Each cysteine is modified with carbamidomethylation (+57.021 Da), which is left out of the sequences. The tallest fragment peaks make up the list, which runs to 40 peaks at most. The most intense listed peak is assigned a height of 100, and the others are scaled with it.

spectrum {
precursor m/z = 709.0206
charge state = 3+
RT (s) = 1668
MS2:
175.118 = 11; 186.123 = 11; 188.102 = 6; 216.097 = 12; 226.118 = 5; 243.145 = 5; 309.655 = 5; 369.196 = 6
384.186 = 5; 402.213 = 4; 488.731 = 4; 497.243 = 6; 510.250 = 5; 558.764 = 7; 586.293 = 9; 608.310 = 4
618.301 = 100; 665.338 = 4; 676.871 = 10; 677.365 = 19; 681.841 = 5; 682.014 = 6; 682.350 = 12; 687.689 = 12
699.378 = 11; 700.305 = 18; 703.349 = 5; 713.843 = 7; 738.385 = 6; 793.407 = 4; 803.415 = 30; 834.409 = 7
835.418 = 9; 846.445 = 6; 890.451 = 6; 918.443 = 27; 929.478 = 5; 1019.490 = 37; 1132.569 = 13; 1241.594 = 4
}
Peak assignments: 175.12 -> y1 +R, 618.30 -> y5, 309.66 -> y5²⁺, 803.42 -> y7 +GK, 402.21 -> y7²⁺, 918.44 -> y8 +D, 1019.49 -> y9 +T, 510.25 -> y9²⁺, 1132.57 -> y10 +I, 713.84 -> y12²⁺ +FM(ox), 834.41 -> y14²⁺ +QI, 216.10 -> b2 +NT, 586.29 -> b5 +NKQ, 699.38 -> b6 +I, 846.45 -> b7 +F, 497.24 -> b8²⁺ +M(ox), 681.84 -> y12-CH4SO²⁺, 682.35 -> b6-NH3, 929.48 -> b8-CH4SO, 488.73 -> b8-NH3²⁺, 188.10 -> a2, 687.69 -> p-CH4SO³⁺, 703.35 -> p-NH3³⁺, 186.12 -> internal GK, 243.15 -> internal NK
Rank 1: NTNKQIFM(ox)ITDGKPSCVR (near certain, 99%)
Monoisotopic mass: 2124.0456 Da; Cleavages seen: 11 of 17; From protein: Uncharacterized protein with a von Willebrand factor type A (VWA) domain-like protein (Fjoh_4337, A5FBS6)

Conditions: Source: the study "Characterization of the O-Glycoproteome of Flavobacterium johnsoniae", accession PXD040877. Origin (species): Flavobacterium johnsoniae UW101. The digest was prepared with trypsin. The instrument in this experiment was Orbitrap Fusion Lumos.